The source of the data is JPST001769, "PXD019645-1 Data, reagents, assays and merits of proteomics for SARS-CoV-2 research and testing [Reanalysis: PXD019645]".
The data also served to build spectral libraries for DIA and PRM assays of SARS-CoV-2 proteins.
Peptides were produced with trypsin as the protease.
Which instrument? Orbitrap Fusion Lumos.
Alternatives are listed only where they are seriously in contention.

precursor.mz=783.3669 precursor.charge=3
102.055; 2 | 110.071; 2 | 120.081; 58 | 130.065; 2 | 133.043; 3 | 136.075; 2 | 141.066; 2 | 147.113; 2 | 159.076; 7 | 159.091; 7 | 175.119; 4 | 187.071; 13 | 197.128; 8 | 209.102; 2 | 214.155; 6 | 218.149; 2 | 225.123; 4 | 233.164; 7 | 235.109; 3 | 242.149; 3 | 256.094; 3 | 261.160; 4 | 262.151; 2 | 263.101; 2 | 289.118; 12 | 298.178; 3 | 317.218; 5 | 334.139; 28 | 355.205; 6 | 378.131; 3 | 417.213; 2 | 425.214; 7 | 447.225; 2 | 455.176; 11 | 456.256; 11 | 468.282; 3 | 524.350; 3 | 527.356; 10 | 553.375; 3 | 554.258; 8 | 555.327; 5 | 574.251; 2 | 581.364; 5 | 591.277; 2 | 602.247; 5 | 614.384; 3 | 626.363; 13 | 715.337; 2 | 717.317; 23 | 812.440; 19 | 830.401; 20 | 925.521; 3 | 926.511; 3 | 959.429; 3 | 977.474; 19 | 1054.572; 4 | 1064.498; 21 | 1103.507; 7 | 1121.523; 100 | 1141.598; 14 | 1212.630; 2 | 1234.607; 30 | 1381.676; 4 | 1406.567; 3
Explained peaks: 147.11 y1 +K, 218.15 y2 +A, 355.21 y3 +H, 456.26 y4 +T, 555.33 y5 +V, 626.36 y6 +A, 812.44 y7 +W, 925.52 y8 +L, 1054.57 y9 +E, 1141.60 y10 +S, 1212.63 y11 +A, 242.15 b2 +QL, 225.12 b2-NH3, 455.18 b4-NH3, 602.25 b5-NH3, 715.34 b6-NH3, 214.16 a2, 378.13 internal DDF, 102.06 imm. E, 110.07 imm. H, 120.08 imm. F, 133.04 imm. C(cam), 159.09 imm. W
Rank 1: QLDDFLEDC(cam)ASELWAVTHAK - 0.99
Mods: carbamidomethylation on C9
Elemental formula: C103H154N26O35S
Calculated mass: 2347.0791 Da
Precursor mass error: -0.1 ppm
Explained intensity: 32%
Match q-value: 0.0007